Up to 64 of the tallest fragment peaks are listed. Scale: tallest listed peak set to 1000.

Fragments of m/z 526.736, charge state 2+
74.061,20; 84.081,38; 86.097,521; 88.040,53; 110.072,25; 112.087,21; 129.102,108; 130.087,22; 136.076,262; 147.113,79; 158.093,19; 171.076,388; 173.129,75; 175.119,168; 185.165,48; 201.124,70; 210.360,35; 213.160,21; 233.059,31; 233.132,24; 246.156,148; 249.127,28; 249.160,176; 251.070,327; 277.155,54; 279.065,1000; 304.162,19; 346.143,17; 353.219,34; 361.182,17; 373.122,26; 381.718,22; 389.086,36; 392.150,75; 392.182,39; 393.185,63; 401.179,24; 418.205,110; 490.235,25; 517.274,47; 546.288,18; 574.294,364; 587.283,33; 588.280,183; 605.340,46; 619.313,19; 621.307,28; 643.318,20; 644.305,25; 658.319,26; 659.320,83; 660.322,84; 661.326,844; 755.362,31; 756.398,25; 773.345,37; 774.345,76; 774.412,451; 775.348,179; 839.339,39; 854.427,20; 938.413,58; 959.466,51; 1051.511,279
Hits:
#1 DM(diox)LSGVNER - 85%
Molecular formula: C40H69N13O18S
Intensity explained: 58%
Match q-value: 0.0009
Source protein: Uncharacterized protein (NCAV_1162, A0A2K5ARU7)
Residues: 62-70
Residues the ladder does not order: D1-M2
Explained peaks: b2 = 279.065, y6 = 661.326, imm. L/I = 86.097, y7 = 774.412, y5 = 574.294, a2 = 251.070, y1 = 175.119, y3 = 418.205, int(LS-CO) = 173.129, b3 = 392.150, int(LS) = 201.124, a1 = 88.040, y4 = 517.274, y7-H2O = 756.398, y6-NH3 = 644.305, y3-NH3 = 401.179, imm. R-NH3 = 112.087, y6-H2O = 643.318, y2 = 304.162, y1-NH3 = 158.093

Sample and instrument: Taxon: Candidatus Nitrosocaldus cavascurensis. Experimental condition: material: cell membrane fraction; medium: freshwater medium with 1 mM ammonium chloride and 1 mM pyruvate; setting: bioreactor batch culture at 68 °C, pH 7.0; extract: n-dodecyl-beta-D-maltoside solubilized membrane proteins, blue-native PAGE gel bands. Protein digestion was performed with trypsin. MS instrument: Q Exactive HF. The peak lists were processed by MaxQuant, which moves fragments of known charge to their 1+ m/z.